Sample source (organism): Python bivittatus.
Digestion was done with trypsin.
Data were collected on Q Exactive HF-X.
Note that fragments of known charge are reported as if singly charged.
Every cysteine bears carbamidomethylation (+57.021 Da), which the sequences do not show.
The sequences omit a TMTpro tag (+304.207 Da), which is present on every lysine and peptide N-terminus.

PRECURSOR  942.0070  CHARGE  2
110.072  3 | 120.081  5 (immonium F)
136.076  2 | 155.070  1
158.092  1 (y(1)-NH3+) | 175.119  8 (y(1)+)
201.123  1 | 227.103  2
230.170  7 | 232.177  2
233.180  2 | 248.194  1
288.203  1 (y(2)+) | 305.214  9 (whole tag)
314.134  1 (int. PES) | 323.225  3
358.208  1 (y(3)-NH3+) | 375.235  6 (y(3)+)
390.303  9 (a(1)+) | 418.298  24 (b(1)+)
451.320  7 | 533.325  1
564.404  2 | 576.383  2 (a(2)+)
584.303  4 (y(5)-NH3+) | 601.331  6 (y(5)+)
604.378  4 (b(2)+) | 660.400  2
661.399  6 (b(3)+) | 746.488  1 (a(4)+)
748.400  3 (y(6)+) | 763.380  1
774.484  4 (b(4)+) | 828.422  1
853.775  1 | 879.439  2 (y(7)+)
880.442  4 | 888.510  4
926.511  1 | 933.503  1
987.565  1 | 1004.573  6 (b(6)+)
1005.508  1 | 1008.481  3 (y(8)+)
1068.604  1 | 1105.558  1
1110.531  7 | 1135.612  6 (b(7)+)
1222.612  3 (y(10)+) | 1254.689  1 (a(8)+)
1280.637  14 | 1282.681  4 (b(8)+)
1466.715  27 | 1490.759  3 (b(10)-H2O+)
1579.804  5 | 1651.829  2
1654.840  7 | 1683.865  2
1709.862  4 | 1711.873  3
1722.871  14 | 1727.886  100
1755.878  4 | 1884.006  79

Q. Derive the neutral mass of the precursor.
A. Mass (neutral) 1881.999 Da, computed as (m/z − 1.00728) × 2.

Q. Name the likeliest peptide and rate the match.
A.
  LWGLTEMFPESLR, confident, 99%

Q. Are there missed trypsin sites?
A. No site was missed.

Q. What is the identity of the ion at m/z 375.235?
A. You are looking at y(3)+ at m/z 375.235, which corresponds to the last 3 residues (SLR), charge 1+.

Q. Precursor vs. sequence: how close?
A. The calculated value is m/z 942.0064, and the resulting error is +0.6 ppm.

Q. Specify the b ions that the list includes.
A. b1, b2, b3, b4, b6, b7 and b8.